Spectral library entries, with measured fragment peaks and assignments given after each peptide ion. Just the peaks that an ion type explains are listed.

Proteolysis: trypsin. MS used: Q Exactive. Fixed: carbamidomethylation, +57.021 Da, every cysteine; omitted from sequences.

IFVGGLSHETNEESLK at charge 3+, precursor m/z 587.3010
129.102 35 "y1-H2O"
130.086 21 "y1-NH3"
143.118 18 "internal GL-CO"
147.113 35 "y1"
157.097 3 "internal VG"
171.113 10 "internal GL"
173.129 2 "internal LS-CO"
183.113 3 "internal LS-H2O"
197.103 3 "internal SH-CO"
201.123 4 "internal LS"
214.119 9 "internal VGG"
219.149 12 "internal FV-CO"
225.098 8 "internal SH"
228.134 2 "internal GGL"
233.165 100 "a2"
247.144 2 "internal FV"
260.197 10 "y2"
261.160 37 "b2"
267.109 2 "internal HE"
347.229 14 "y3"
354.141 3 "internal SHE"
476.271 4 "y4"
719.358 2 "y6"
820.403 9 "y7"
949.448 14 "y8"
1086.504 9 "y9"
1173.536 10 "y10"
ID confidence: 99%

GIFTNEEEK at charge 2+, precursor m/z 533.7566
74.061 1 "Imm-T"
84.045 6 "Imm-E-H2O"
84.082 8 "Imm-K-NH3"
86.097 38 "Imm-L/I"
87.056 2 "Imm-N"
102.056 6 "Imm-E"
120.081 75 "Imm-F"
129.103 12 "y1-H2O"
130.087 2 "y1-NH3"
143.118 100 "a2"
147.113 10 "y1"
171.113 19 "b2"
216.098 5 "internal TN"
221.129 7 "internal FT-CO"
231.113 1 "internal FT-H2O"
244.093 4 "internal NE"
249.124 6 "internal FT"
258.145 5 "y2-H2O"
276.156 6 "y2"
318.181 1 "b3"
345.142 1 "internal TNE"
373.136 2 "internal NEE"
387.188 4 "y3-H2O"
405.198 2 "y3"
474.183 1 "internal TNEE"
648.285 14 "y5"
749.332 19 "y6"
896.401 21 "y7"
ID confidence: 99%

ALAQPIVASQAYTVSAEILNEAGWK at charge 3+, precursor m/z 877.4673
183.150 8 "internal PI-CO"
185.129 100 "b2"
187.108 7 "internal VS"
200.103 44 "internal AQ"
211.144 25 "internal PI"
244.093 10 "internal NE"
256.165 35 "b3"
288.119 9 "internal SAE"
310.212 11 "internal PIV"
333.192 11 "y2"
356.228 9 "a4"
381.249 12 "internal PIVA"
384.224 39 "b4"
390.213 34 "y3"
461.250 40 "y4"
693.428 14 "b7"
704.336 53 "y6"
764.466 12 "b8"
817.420 46 "y7"
913.478 8 "y8-NH3"
930.506 44 "y8"
1050.593 14 "b11"
1059.544 35 "y9"
1130.583 11 "y10"
1131.586 11 "y10 iso1"
1217.613 39 "y11"
1417.732 9 "y13"
1779.890 9 "y16"
ID confidence: 99%

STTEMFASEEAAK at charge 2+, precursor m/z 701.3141
102.056 12 "Imm-E"
120.081 11 "Imm-F"
129.102 43 "y1-H2O"
130.086 17 "y1-NH3"
147.113 36 "y1"
161.092 16 "a2"
171.077 12 "b2-H2O"
189.087 16 "b2"
200.140 15 "y2-H2O"
272.124 51 "b3-H2O"
289.187 20 "y3"
401.167 18 "b4-H2O"
418.230 16 "y4"
547.272 9 "y5"
634.304 38 "y6"
705.344 68 "y7"
852.412 100 "y8"
983.449 50 "y9"
ID confidence: 99%

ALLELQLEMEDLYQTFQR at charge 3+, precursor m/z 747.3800
157.134 27 "a2"
175.119 90 "y1"
185.129 29 "b2"
303.177 23 "y2"
427.255 19 "b4"
551.294 94 "y4"
679.352 100 "y5"
781.482 20 "b7"
842.414 78 "y6"
1070.529 26 "y8"
ID confidence: 99%